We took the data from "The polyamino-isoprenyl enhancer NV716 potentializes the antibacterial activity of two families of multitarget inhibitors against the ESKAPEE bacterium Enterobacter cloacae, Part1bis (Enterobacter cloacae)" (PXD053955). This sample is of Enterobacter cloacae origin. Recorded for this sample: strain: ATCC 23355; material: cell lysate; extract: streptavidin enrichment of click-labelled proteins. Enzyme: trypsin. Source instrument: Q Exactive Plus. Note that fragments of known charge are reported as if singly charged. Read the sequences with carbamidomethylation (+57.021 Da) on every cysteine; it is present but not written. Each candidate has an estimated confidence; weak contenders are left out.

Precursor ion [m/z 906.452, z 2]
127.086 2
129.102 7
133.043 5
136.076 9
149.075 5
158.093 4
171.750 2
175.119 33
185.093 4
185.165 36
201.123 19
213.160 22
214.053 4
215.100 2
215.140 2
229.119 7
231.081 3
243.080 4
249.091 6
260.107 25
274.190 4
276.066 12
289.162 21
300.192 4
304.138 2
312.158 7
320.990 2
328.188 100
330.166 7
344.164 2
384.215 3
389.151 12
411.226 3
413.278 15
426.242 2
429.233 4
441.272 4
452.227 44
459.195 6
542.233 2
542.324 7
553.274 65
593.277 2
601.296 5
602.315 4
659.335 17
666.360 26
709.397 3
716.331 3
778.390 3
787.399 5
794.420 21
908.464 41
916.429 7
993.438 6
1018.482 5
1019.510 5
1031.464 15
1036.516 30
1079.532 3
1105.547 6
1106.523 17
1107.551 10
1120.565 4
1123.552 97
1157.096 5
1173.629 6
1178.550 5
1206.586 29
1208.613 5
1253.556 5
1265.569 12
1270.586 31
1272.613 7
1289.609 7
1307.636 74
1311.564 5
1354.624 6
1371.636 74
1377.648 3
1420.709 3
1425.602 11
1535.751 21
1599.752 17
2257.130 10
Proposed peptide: LVDITM(ox)SQNQLTYNR
Conf.: possible, 50%
Other candidates: LVDITM(ox)SQNQITYNR (possible, 50%)
Neutral mass: 1810.889 Da
Ions assigned (best match): imm(Y) = 136.076, y1-NH3 = 158.093, y1 = 175.119, a2 = 185.165, internal DI-CO = 201.123, b2 = 213.160, internal VD = 215.100, internal IT = 215.140, internal DI = 229.119, internal TM(ox)-H2O = 231.081, internal TM(ox) = 249.091, y2 = 289.162, a3 = 300.192, internal DIT-H2O = 312.158, b3 = 328.188, internal DIT = 330.166, a4 = 413.278, internal VDIT = 429.233, b4 = 441.272, y3 = 452.227, b5 = 542.324, y4 = 553.274, y5 = 666.360, y6 = 794.420, y7 = 908.464, b9 = 1018.482, y8 = 1036.516, y9-H2O = 1105.547, y9-NH3 = 1106.523, y9 = 1123.552, y10-CH4SO = 1206.586, y10-NH3 = 1253.556, y10 = 1270.586, y11-CH4SO = 1307.636, y11-NH3 = 1354.624, y11 = 1371.636, y12-CH4SO = 1420.709, y13-CH4SO = 1535.751, y13 = 1599.752